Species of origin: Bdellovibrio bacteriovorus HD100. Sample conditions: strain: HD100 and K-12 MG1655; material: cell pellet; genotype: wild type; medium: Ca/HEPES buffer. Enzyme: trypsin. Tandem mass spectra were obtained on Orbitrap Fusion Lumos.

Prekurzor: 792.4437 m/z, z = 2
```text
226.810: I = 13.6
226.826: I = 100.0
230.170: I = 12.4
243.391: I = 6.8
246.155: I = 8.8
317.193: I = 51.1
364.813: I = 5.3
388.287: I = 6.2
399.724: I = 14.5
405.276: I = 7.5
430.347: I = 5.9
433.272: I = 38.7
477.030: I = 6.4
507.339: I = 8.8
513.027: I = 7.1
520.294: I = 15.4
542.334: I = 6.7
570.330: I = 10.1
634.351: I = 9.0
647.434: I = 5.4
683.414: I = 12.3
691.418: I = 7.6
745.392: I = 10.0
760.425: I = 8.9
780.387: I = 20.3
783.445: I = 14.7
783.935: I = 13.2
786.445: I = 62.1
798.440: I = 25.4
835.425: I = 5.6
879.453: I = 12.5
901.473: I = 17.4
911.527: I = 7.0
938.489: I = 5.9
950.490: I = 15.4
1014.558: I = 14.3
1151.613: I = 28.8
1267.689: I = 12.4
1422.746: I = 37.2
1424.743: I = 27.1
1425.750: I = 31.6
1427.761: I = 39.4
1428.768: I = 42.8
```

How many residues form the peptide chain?
Length: 11 residues.

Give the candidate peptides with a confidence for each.
[TMTpro]-QHLDIQLDAAR - confident, 99%

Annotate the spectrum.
{"y2": 246.16, "y3": 317.19, "a1": 405.28, "b1": 433.27, "b6²⁺": 520.29, "a2": 542.33, "b2": 570.33, "b8²⁺": 634.35, "b3": 683.41, "p-H2O²⁺": 783.45, "p-NH3²⁺": 783.94, "y7": 786.45, "b4": 798.44, "y8": 901.47, "b5": 911.53, "y9": 1014.56, "y10": 1151.61, "b8": 1267.69}